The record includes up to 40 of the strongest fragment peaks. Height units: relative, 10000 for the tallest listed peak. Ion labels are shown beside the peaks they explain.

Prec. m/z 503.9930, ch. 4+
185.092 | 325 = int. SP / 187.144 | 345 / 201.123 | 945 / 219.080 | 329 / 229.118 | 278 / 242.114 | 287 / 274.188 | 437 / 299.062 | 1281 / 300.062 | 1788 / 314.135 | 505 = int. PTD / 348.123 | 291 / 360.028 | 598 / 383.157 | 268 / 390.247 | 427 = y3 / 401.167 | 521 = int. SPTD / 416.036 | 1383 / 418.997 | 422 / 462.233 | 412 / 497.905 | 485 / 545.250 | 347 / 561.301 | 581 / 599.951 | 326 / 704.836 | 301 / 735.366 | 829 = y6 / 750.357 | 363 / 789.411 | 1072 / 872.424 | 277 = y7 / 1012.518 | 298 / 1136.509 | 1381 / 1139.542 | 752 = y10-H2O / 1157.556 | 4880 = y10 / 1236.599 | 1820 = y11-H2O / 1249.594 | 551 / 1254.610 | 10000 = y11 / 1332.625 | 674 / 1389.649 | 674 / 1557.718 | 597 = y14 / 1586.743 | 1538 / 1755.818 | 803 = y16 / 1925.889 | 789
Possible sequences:
* AVSPTDSTPPSTHTEDSKR, 90%
PTMs: none
Monoisotopic mass: 2011.9447 Da
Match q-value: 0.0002
Order not shown by the fragments: A1-S3, P4-T5, D6-T8, P10-T12, T14-D16, S17-R19

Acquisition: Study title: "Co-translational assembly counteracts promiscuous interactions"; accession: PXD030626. The sample was sourced from Saccharomyces cerevisiae. Sample details: material: affinity pull-down eluate. Proteins were proteolysed with trypsin. MS used: Orbitrap Fusion Lumos. Multiply charged fragments may be listed at their singly charged m/z, since the data were charge-deconvoluted.